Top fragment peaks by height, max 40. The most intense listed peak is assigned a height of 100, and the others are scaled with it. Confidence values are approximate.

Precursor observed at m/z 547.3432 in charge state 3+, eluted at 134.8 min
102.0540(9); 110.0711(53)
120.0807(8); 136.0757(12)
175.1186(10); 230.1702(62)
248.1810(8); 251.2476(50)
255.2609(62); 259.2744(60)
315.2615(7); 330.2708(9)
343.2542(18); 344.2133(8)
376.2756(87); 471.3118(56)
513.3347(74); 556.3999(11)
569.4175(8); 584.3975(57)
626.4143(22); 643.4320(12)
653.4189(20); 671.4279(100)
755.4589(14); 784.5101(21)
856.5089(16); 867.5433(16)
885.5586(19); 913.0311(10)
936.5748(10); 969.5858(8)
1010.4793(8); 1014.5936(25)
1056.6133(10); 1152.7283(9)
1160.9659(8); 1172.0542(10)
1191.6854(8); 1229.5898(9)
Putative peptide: [+229.1629]-LQLSLTELHK[+229.1629] [confident, 99%]
Mods: a TMT 6/10/11-plex tag on the N-terminus and a TMT 6/10/11-plex tag on K10
Calculated monoisotopic mass: 1639.0074 Da
Precursor mass error: +0.2 ppm
Matched intensity: 70%
Cleavages seen: 9 of 9
Protein: Uncharacterized protein (MGAL_10B065112, A0A8B6FZZ5)
Protein positions: 553-562
Measured neutral mass: 1639.008 Da
Residues whose order the peaks leave open: none
Identified fragments:
ion	m/z
y1	376.28
y2	513.33
y3	626.41
y4	755.46
y5	856.51
y6	969.59
y7	1056.61
b1	343.25
b2	471.31
b3	584.40
b4	671.43
b5	784.51
b6	885.56
b7	1014.59
b4-H2O	653.42
b6-H2O	867.54
a1	315.26
a3	556.40
a4	643.43
immonium E	102.05
immonium H	110.07
tag ion	230.17

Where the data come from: The sample analysed here came from Mytilus galloprovincialis. For digestion, trypsin was used. Spectra were acquired on LTQ Orbitrap Elite.